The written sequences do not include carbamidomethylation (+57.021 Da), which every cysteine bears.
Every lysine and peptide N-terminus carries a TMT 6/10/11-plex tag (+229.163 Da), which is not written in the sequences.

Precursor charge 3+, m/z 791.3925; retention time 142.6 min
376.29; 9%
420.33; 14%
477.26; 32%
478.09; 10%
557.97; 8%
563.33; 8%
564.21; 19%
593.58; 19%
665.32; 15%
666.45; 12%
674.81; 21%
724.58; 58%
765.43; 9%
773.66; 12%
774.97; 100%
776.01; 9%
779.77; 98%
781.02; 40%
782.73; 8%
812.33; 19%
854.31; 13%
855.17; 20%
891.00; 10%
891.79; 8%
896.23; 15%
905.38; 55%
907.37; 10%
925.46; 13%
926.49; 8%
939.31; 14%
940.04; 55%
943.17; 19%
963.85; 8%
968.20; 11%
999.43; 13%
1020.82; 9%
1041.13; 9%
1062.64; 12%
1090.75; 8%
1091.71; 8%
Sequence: YGYGEDSLAYVIFTSGSTGR, 0.90
Mods: only the fixed ones
Elemental formula: C104[13C]4H159N24[15N]O35
Monoisotopic mass: 2371.1535 Da
Mass error: +0.9 ppm
Explained intensity: 37%
Protein: Linear gramicidin synthase subunit C (PAPYR_2616, A0ABQ8UQN4)
Species: Paratrimastix pyriformis
Order not fixed by the main ion series: Y1-L8, A9-Y10, T18-R20
Annotated peaks: 420.33 (y4) | 477.26 (y5) | 478.09 (y5 M+1) | 557.97 (b8++) | 564.21 (y6) | 665.32 (y7) | 674.81 (b10++) | 724.58 (b11++) | 812.33 (y8) | 854.31 (b13++) | 905.38 (b14++) | 925.46 (y9) | 926.49 (y9 M+1) | 968.20 (b16-H2O++) | 1020.82 (b17++) | 1090.75 (b19-H2O++)

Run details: Sample source (organism): Paratrimastix pyriformis. Sample details: material: cells; tmt channels: differential centrifugation subcellular fractions (LOPIT). Digest: trypsin. Setup: Orbitrap Fusion, CID. Fragment m/z values are accurate only to about 0.5.